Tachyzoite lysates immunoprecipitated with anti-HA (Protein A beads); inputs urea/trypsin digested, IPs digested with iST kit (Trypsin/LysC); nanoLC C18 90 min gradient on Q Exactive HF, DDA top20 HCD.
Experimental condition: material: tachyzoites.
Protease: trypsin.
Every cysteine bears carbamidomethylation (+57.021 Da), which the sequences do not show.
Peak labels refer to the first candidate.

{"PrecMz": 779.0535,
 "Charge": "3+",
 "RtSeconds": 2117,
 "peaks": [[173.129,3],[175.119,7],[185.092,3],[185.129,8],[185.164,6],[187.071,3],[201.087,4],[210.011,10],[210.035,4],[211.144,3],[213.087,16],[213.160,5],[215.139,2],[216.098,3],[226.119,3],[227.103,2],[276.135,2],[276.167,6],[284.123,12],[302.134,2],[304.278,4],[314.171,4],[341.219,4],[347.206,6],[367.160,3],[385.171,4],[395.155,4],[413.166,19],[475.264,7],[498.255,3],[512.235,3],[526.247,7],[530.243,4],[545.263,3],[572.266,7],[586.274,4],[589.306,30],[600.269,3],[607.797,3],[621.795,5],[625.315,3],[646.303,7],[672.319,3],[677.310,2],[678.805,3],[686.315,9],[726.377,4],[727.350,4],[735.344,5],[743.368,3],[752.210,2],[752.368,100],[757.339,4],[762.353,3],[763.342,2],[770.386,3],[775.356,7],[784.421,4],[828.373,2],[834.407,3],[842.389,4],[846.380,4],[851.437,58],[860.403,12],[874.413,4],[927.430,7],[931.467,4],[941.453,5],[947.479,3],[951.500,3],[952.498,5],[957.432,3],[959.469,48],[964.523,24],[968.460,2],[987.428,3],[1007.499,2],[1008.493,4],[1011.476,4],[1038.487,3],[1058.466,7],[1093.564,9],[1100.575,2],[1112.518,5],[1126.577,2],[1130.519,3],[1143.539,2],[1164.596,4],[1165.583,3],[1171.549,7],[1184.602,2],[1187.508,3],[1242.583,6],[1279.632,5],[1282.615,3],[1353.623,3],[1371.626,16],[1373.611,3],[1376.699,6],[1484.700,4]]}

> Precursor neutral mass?
That works out to 2334.139 Da: (m/z − 1.00728) × 3.

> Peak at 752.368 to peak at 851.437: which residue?
Between the peaks lies a gap of 99.069, matching valine (V), for which the residue mass is 99.068.

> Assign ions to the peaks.
175.119: y1 +R | 276.167: y2 +T | 347.206: y3 +A | 475.264: y4 +Q | 589.306: y5 +N | 752.368: y6 +Y | 851.437: y7 +V | 964.523: y8 +L | 1093.564: y9 +E | 1164.596: y10 +A | 1279.632: y11 +D | 1376.699: y12 +P | 185.129: b2 +LA | 314.171: b3 +E | 530.243: b5 +TD | 860.403: b8 +KSD | 959.469: b9 +V | 1171.549: b11 +PD | 586.274: b11^2 | 1242.583: b12 +A | 621.795: b12^2 | 1371.626: b13 +E | 686.315: b13^2 | 1484.700: b14 +L | 735.344: y6-17 | 834.407: y7-17 | 512.235: b5-18 | 842.389: b8-18 | 941.453: b9-18 | 1353.623: b13-18 | 677.310: b13-18^2 | 931.467: a9 | 185.092: internal PD-28 | 185.164: internal LV-28 | 187.071: internal DA | 201.087: internal AE | 213.087: internal PD | 213.160: internal LV | 284.123: internal PDA | 302.134: internal AET | 413.166: internal PDAE | 526.247: internal PDAEL | 625.315: internal PDAELV

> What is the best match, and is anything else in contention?
LAETDKSDVPDAELVYNQATR, 0.99

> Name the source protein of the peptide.
Apical complex lysine methyltransferase (TGGT1_216080, A0A125YQK7), residues 570 to 590.